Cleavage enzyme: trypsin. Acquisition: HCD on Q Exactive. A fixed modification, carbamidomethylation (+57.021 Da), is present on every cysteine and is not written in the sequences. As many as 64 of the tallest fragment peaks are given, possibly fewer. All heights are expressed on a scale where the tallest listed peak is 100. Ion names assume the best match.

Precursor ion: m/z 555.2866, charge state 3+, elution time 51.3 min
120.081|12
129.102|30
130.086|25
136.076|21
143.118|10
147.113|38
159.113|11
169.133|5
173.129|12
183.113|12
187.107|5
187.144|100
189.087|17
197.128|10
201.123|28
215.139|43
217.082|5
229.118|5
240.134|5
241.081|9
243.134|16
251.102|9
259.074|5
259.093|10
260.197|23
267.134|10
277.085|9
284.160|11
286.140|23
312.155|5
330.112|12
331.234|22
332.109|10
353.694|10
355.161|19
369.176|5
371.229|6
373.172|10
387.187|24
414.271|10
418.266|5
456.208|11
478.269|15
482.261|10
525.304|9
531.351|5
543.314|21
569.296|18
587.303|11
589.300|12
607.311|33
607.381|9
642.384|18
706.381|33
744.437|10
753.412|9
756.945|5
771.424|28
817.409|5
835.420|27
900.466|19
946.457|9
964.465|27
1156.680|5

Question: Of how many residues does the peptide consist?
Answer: 15 residues.

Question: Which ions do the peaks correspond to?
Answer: 147.113 = y1 +K; 260.197 = y2 +L; 331.234 = y3 +A; 478.269 = y4 +M[Oxidation]; 607.311 = y5 +E; 706.381 = y6 +V; 353.694 = y6 2+; 835.420 = y7 +E; 964.465 = y8 +E; 215.139 = b2 +TL; 387.187 = b4 +GD; 587.303 = b6 +IS; 129.102 = y1-H2O; 130.086 = y1-NH3; 414.271 = y4-CH4SO; 543.314 = y5-CH4SO; 589.300 = y5-H2O; 642.384 = y6-CH4SO; 771.424 = y7-CH4SO; 817.409 = y7-H2O; 900.466 = y8-CH4SO; 946.457 = y8-H2O; 197.128 = b2-H2O; 369.176 = b4-H2O; 482.261 = b5-H2O; 569.296 = b6-H2O; 187.144 = a2; 173.129 = int(IS-CO); 183.113 = int(IS-H2O); 201.123 = int(IS); 229.118 = int(DI); 241.081 = int(EE-H2O); 243.134 = int(LE); 259.074 = int(EM[Oxidation]-H2O); 259.093 = int(EE); 277.085 = int(EM[Oxidation]); 286.140 = int(LGD); 373.172 = int(GDIS)

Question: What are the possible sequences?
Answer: TLGDISLEEVEM[Oxidation]ALK [firm, 99%]

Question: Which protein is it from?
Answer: Pyruvate:ferredoxin oxidoreductase and related 2-oxoacid:ferredoxin oxidoreductases, gamma subunit (porG, B5Y9E1, Coprothermobacter proteolyticus), residues 139 to 153.

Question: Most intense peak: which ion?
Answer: m/z 187.144 is due to a2, that is, the first 2 residues (TL), charge 1+, minus CO.

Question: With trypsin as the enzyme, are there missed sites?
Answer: None were missed.

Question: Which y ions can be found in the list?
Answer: y1, y2, y3, y4, y5, y6, y7 and y8.